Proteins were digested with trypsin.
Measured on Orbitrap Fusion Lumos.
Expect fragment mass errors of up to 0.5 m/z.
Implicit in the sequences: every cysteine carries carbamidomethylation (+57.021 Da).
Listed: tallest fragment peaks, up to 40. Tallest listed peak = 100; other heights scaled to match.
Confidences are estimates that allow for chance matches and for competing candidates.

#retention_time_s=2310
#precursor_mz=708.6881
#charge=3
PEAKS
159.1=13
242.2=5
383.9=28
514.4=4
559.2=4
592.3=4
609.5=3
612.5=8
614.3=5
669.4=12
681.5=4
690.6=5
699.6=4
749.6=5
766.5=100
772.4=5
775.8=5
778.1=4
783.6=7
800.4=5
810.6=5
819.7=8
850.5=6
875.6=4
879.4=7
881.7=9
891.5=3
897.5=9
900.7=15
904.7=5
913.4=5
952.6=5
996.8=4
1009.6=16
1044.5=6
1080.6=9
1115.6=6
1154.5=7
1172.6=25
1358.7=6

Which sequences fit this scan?
LQSDDPPGSFAGWPGPNLLR (99%)

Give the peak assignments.
612.5: y5, 669.4: y6, 766.5: y7, 383.9: y7++, 952.6: y8, 1009.6: y9, 1080.6: y10, 614.3: y11++, 783.6: y15++, 242.2: b2, 559.2: b5, 897.5: b9, 1044.5: b10, 1115.6: b11, 1172.6: b12, 1358.7: b13, 879.4: b9-H2O, 1154.5: b12-H2O, 159.1: Imm-W

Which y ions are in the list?
y5, y6, y7, y8, y9, y10, y11 and y15.